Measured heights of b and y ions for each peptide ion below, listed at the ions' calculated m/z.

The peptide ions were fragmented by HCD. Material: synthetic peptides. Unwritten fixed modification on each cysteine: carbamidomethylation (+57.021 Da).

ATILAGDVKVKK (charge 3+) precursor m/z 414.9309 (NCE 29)
mz: 147.113; y: 130; ion: y1
mz: 173.092; y: 280; ion: b2
mz: 275.208; y: 60; ion: y2
mz: 286.176; y: 30; ion: b3
mz: 301.223; y: 150; ion: y5^2
mz: 358.737; y: 20; ion: y6^2
mz: 374.276; y: 70; ion: y3
mz: 387.248; y: 180; ion: y7^2
mz: 399.260; y: 20; ion: b4
mz: 422.766; y: 649; ion: y8^2
mz: 470.297; y: 90; ion: b5
mz: 479.308; y: 999; ion: y9^2
mz: 502.371; y: 100; ion: y4
mz: 535.850; y: 320; ion: y10^2
mz: 586.374; y: 50; ion: y11^2
mz: 601.440; y: 110; ion: y5
mz: 773.488; y: 390; ion: y7
mz: 844.525; y: 679; ion: y8
mz: 957.609; y: 190; ion: y9

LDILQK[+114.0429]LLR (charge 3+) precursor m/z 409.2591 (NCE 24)
mz: 175.119; y: 350; ion: y1
mz: 229.118; y: 879; ion: b2
mz: 288.203; y: 629; ion: y2
mz: 322.216; y: 240; ion: y4^2
mz: 342.202; y: 450; ion: b3
mz: 386.245; y: 270; ion: y5^2
mz: 401.287; y: 739; ion: y3
mz: 413.245; y: 90; ion: b6^2
mz: 442.787; y: 999; ion: y6^2
mz: 455.286; y: 160; ion: b4
mz: 499.329; y: 519; ion: y7^2
mz: 556.843; y: 549; ion: y8^2
mz: 643.425; y: 719; ion: y4
mz: 771.484; y: 739; ion: y5
mz: 825.483; y: 100; ion: b6
mz: 884.568; y: 420; ion: y6

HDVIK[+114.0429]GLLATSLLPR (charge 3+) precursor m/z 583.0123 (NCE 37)
mz: 175.119; y: 90; ion: y1
mz: 253.093; y: 390; ion: b2
mz: 272.172; y: 190; ion: y2
mz: 352.162; y: 360; ion: b3
mz: 354.195; y: 30; ion: b5^2
mz: 385.256; y: 220; ion: y3
mz: 439.248; y: 40; ion: b7^2
mz: 465.246; y: 290; ion: b4
mz: 495.790; y: 20; ion: b8^2
mz: 498.340; y: 260; ion: y4
mz: 585.372; y: 470; ion: y5
mz: 686.420; y: 769; ion: y6
mz: 707.383; y: 150; ion: b5
mz: 757.457; y: 999; ion: y7
mz: 764.405; y: 120; ion: b6
mz: 870.541; y: 460; ion: y8
mz: 877.489; y: 160; ion: b7
mz: 983.625; y: 50; ion: y9
mz: 990.573; y: 30; ion: b8
mz: 1040.646; y: 130; ion: y10

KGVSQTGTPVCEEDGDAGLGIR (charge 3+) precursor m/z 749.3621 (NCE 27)
mz: 175.119; y: 140; ion: y1
mz: 285.192; y: 40; ion: b3
mz: 288.203; y: 40; ion: y2
mz: 345.224; y: 260; ion: y3
mz: 380.203; y: 50; ion: b8^2
mz: 428.730; y: 90; ion: b9^2
mz: 458.309; y: 50; ion: y4
mz: 478.264; y: 50; ion: b10^2
mz: 500.283; y: 40; ion: b5
mz: 515.330; y: 350; ion: y5
mz: 558.279; y: 70; ion: b11^2
mz: 586.367; y: 350; ion: y6
mz: 601.330; y: 70; ion: b6
mz: 622.801; y: 60; ion: b12^2
mz: 646.283; y: 260; ion: y12^2
mz: 658.352; y: 80; ion: b7
mz: 687.322; y: 40; ion: b13^2
mz: 701.394; y: 170; ion: y7
mz: 744.343; y: 380; ion: y14^2
mz: 744.835; y: 310; ion: b14^2
mz: 758.416; y: 519; ion: y8
mz: 759.400; y: 999; ion: b8
mz: 830.860; y: 30; ion: b16^2
mz: 866.378; y: 20; ion: b17^2
mz: 873.442; y: 619; ion: y9
mz: 955.521; y: 809; ion: b10
mz: 979.942; y: 30; ion: b20^2
mz: 1002.485; y: 440; ion: y10
mz: 1115.551; y: 140; ion: b11
mz: 1131.528; y: 360; ion: y11
mz: 1244.594; y: 90; ion: b12
mz: 1291.558; y: 270; ion: y12

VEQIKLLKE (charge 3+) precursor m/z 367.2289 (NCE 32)
mz: 148.060; y: 739; ion: y1
mz: 229.118; y: 160; ion: b2
mz: 276.155; y: 999; ion: y2
mz: 315.713; y: 60; ion: y5^2
mz: 357.177; y: 140; ion: b3
mz: 372.255; y: 20; ion: y6^2
mz: 389.239; y: 340; ion: y3
mz: 436.284; y: 50; ion: y7^2
mz: 500.806; y: 60; ion: y8^2
mz: 502.324; y: 240; ion: y4
mz: 630.419; y: 500; ion: y5
mz: 743.503; y: 290; ion: y6
mz: 871.561; y: 20; ion: y7

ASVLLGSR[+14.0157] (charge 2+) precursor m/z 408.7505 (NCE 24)
mz: 159.076; y: 100; ion: b2
mz: 189.135; y: 40; ion: y1
mz: 258.145; y: 230; ion: b3
mz: 276.167; y: 40; ion: y2
mz: 280.182; y: 40; ion: y5^2
mz: 329.716; y: 60; ion: y6^2
mz: 333.188; y: 789; ion: y3
mz: 371.229; y: 180; ion: b4
mz: 446.272; y: 999; ion: y4
mz: 484.313; y: 30; ion: b5
mz: 559.356; y: 879; ion: y5
mz: 658.425; y: 200; ion: y6
mz: 745.457; y: 30; ion: y7

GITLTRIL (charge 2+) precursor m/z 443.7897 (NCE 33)
mz: 132.102; y: 30; ion: y1
mz: 171.113; y: 190; ion: b2
mz: 245.186; y: 10; ion: y2
mz: 272.160; y: 100; ion: b3
mz: 321.700; y: 10; ion: b6^2
mz: 378.242; y: 10; ion: b7^2
mz: 401.287; y: 80; ion: y3
mz: 502.335; y: 709; ion: y4
mz: 615.419; y: 370; ion: y5
mz: 642.393; y: 50; ion: b6
mz: 716.466; y: 999; ion: y6
mz: 755.477; y: 30; ion: b7

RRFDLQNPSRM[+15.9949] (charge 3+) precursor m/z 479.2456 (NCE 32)
mz: 157.108; y: 30; ion: b2^2
mz: 166.053; y: 60; ion: y1
mz: 230.643; y: 20; ion: b3^2
mz: 253.623; y: 50; ion: y4^2
mz: 288.156; y: 999; ion: b4^2
mz: 313.210; y: 10; ion: b2
mz: 344.698; y: 50; ion: b5^2
mz: 408.727; y: 100; ion: b6^2
mz: 465.749; y: 290; ion: b7^2
mz: 506.239; y: 170; ion: y4
mz: 514.275; y: 20; ion: b8^2
mz: 557.791; y: 70; ion: b9^2
mz: 575.305; y: 30; ion: b4
mz: 620.282; y: 70; ion: y5
mz: 635.842; y: 20; ion: b10^2
mz: 688.389; y: 40; ion: b5
mz: 748.341; y: 20; ion: y6
mz: 816.448; y: 30; ion: b6
mz: 861.425; y: 100; ion: y7

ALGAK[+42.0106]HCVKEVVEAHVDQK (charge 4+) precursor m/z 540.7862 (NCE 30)
mz: 147.113; y: 150; ion: y1
mz: 185.128; y: 250; ion: b2
mz: 242.150; y: 70; ion: b3
mz: 275.171; y: 220; ion: y2
mz: 313.666; y: 30; ion: y5^2
mz: 349.185; y: 140; ion: y6^2
mz: 390.198; y: 60; ion: y3
mz: 463.241; y: 20; ion: y8^2
mz: 489.267; y: 60; ion: y4
mz: 512.273; y: 60; ion: b14^3
mz: 512.775; y: 60; ion: y9^2
mz: 559.951; y: 60; ion: y14^3
mz: 577.296; y: 50; ion: y10^2
mz: 616.653; y: 80; ion: y15^3
mz: 626.326; y: 110; ion: y5
mz: 629.324; y: 180; ion: b17^3
mz: 640.332; y: 100; ion: y16^3
mz: 641.344; y: 60; ion: y11^2
mz: 659.339; y: 999; ion: y17^3
mz: 697.034; y: 30; ion: y18^3
mz: 697.363; y: 160; ion: y6
mz: 732.387; y: 80; ion: b13^2
mz: 770.893; y: 30; ion: y13^2
mz: 826.405; y: 100; ion: y7
mz: 839.422; y: 120; ion: y14^2
mz: 879.451; y: 20; ion: b8
mz: 924.475; y: 30; ion: y15^2
mz: 925.474; y: 110; ion: y8

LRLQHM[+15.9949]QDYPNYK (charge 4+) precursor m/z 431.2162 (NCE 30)
mz: 147.113; y: 140; ion: y1
mz: 261.140; y: 170; ion: y4^2
mz: 270.192; y: 20; ion: b2
mz: 310.176; y: 250; ion: y2
mz: 324.701; y: 110; ion: b5^2
mz: 346.843; y: 70; ion: b8^3
mz: 398.218; y: 220; ion: b6^2
mz: 424.219; y: 190; ion: y3
mz: 462.248; y: 170; ion: b7^2
mz: 511.335; y: 100; ion: b4
mz: 519.761; y: 999; ion: b8^2
mz: 521.272; y: 689; ion: y4
mz: 601.293; y: 60; ion: b9^2
mz: 648.394; y: 180; ion: b5
mz: 684.335; y: 20; ion: y5